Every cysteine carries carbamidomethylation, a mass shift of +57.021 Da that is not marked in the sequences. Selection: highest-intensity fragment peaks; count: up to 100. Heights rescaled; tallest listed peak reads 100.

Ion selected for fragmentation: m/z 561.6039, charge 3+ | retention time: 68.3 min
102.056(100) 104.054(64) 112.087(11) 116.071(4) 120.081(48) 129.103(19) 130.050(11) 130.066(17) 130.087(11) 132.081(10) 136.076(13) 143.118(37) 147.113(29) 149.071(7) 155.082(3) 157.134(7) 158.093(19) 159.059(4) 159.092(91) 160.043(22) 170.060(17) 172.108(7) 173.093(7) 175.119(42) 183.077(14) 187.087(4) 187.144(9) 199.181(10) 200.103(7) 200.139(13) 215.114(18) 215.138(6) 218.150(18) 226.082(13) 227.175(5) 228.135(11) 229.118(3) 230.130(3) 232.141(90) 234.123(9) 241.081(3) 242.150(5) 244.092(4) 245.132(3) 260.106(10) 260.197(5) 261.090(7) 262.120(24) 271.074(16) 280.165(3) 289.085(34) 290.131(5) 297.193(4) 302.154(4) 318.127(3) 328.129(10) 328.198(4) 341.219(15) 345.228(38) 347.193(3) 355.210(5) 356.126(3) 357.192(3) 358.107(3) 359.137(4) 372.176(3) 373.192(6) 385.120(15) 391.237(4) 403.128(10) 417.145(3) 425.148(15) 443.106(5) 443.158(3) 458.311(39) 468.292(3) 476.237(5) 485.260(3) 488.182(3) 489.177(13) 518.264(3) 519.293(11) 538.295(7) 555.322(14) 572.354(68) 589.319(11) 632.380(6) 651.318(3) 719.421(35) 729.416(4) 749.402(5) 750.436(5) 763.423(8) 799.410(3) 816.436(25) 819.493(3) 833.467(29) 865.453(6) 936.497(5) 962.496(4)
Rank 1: WSSYDAAEALLEEAK, 90%
Calculated mass: 1681.7835 Da; Precursor mass error: +3.8 ppm; Explained intensity: 22%; Backbone bonds with an ion: 5 of 14; Order not shown by the fragments: W1-L10
Marked peaks:
147.113,y1
218.150,y2
347.193,y3
476.237,y4
589.319,y5
129.103,y1-H2O
130.087,y1-NH3
200.139,y2-H2O
102.056,immonium E
136.076,immonium Y
159.092,immonium W
Further peaks fit a co-eluting peptide: AVWMLGAMLK, 2+, precursor 560.31. Ions: y2 260.197, b3 357.192, y3 391.237, y5 519.293, y6 632.380, y7 763.423

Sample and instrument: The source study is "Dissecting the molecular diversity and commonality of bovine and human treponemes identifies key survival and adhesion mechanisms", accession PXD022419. Sample details: material: cell pellet. The sample was digested using trypsin. Run on Q Exactive.